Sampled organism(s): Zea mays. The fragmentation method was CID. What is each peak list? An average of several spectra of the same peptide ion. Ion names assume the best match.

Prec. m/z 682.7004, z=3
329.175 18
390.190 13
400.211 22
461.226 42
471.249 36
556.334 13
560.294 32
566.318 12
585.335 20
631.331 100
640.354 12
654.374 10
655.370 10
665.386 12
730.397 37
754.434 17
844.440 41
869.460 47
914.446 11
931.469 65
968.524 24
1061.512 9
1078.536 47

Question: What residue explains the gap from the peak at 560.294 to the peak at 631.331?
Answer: They sit 71.037 apart, and that matches alanine (A) (residue mass 71.037).

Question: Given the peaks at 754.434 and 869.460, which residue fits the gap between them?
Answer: The step is 115.026; aspartate (D) has residue mass 115.027 and matches it.

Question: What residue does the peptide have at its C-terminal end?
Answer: Lysine, symbol K.

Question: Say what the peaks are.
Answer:
y3	390.190
y4	461.226
y5	560.294
y6	631.331
y7	730.397
y8	844.440
y9	931.469
y10	1078.536
b3	329.175
b4	400.211
b5	471.249
b8	754.434
b9	869.460
b10	968.524
y9-NH3	914.446
y10-NH3	1061.512
b6-H2O	566.318
b7-H2O	665.386

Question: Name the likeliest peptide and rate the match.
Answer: SQIAALVADVFSNVAVAENK
Confidence: 0.99

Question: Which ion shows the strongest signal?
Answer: m/z 631.331 is y6: the last 6 residues (AVAENK), charge 1+.

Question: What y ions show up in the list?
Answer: y3, y4, y5, y6, y7, y8, y9 and y10.

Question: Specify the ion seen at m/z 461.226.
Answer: m/z 461.226 is labelled y4, which refers to the last 4 residues (AENK), charge 1+.